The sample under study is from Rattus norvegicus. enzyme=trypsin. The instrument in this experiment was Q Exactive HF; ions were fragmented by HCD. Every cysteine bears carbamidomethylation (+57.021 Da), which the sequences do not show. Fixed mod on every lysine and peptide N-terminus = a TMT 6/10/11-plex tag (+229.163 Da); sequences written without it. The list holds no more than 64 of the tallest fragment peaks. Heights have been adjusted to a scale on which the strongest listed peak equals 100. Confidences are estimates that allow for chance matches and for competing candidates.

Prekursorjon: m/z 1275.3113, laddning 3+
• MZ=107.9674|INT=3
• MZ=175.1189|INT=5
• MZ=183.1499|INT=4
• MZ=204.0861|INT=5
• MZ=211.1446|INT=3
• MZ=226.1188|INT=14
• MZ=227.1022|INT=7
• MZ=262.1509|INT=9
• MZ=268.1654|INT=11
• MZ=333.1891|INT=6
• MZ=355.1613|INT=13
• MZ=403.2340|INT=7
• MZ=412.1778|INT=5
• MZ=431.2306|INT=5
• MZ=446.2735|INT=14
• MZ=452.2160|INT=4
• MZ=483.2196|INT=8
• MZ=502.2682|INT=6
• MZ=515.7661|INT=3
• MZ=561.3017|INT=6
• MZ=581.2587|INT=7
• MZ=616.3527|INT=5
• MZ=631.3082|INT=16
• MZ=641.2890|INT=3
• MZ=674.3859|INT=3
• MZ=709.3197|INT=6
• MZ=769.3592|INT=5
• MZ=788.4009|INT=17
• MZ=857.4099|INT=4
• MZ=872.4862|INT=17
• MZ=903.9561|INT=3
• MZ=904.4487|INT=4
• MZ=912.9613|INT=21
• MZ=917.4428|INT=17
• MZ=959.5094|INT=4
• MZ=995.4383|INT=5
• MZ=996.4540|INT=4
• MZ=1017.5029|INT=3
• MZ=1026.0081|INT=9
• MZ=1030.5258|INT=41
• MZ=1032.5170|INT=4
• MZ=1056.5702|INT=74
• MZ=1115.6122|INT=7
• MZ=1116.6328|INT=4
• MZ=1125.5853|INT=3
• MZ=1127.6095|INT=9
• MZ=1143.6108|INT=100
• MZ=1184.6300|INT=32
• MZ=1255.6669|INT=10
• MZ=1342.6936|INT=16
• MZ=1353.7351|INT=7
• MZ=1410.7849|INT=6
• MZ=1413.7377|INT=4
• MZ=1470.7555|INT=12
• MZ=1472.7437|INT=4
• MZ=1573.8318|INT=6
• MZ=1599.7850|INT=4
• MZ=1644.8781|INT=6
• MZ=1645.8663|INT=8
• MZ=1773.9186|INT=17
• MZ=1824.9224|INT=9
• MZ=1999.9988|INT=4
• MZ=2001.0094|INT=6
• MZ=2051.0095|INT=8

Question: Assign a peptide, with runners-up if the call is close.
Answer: EGSLGDELLPLGYAEPEPQEGASAGAPSPTLDLASR
Probability correct: 0.99

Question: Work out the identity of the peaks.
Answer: 1143.6108 b9 | 1056.5702 y10 | 1030.5258 b8 | 1184.6300 y12 | 912.9613 y19 2+ | 1773.9186 b15 | 788.4009 b6 | 917.4428 b7 | 872.4862 y8 | 1342.6936 y14 | 631.3082 int PLGYAE | 226.1188 int PQ | 446.2735 y4 | 355.1613 int EPQ | 1470.7555 y16 | 268.1654 int PLG | 1255.6669 y13 | 1127.6095 y11 | 1026.0081 y21 2+ | 1824.9224 y19 | 262.1509 y2 | 2051.0095 y21 | 483.2196 int PQEGA | 1115.6122 a9 | 581.2587 int PEPQE | 227.1022 int EP | 1644.8781 b14 | 561.3017 y5 | 333.1891 y3 | 502.2682 int PLGYA | 2001.0094 b17 iso1 | 1410.7849 b12 | 1573.8318 b13 | 616.3527 b4 | 175.1189 y1 | 431.2306 int PLGY | 1413.7377 y15 | 1999.9988 b17 | 959.5094 y9 | 904.4487 y19-NH3 2+ | 183.1499 int LP-CO | 452.2160 int PEPQ | 674.3859 y6 | 211.1446 int LP | 1017.5029 y21-NH3 2+ | 903.9561 y19-H2O 2+

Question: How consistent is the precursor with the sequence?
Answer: By calculation the m/z is 1275.3074, which means an error of +3.1 ppm.